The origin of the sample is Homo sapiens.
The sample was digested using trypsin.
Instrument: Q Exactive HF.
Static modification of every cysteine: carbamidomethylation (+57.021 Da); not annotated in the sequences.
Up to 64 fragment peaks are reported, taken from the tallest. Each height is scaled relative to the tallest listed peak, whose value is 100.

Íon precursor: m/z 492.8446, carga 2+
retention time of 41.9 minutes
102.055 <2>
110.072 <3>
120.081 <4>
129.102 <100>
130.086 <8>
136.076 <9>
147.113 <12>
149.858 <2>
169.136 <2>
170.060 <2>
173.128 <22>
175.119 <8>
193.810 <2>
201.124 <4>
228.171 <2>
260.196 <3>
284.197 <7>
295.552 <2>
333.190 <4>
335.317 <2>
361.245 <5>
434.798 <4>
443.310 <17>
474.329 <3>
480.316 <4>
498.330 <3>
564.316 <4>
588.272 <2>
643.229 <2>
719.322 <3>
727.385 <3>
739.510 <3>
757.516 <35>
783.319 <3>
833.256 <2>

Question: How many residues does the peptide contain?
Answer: The peptide has 9 residues.

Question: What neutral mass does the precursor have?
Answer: Multiplying (m/z − 1.00728) by 2 gives a neutral mass of 983.675 Da.

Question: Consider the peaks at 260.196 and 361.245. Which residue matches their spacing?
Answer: The spacing of 101.049 matches threonine (T), whose residue mass is 101.048.

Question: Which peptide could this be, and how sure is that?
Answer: VKGLILTLK
Match confidence: 0.99

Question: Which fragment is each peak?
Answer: {"129.102": "y1-H2O", "130.086": "y1-NH3", "147.113": "y1", "228.171": "b2", "260.196": "y2", "284.197": "int(GLI)", "361.245": "y3", "434.798": "y8-NH3++", "443.310": "y8++", "474.329": "y4", "739.510": "y7-H2O", "757.516": "y7"}

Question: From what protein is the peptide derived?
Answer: Phenazine biosynthesis-like domain-containing protein (PBLD, P30039), residues 193 to 201.

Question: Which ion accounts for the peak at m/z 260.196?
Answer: The ion observed at m/z 260.196 is y2. It represents the last 2 residues (LK), charge 1+.

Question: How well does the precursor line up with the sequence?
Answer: The mass error is +0.3 ppm, as the calculated m/z is 492.8444.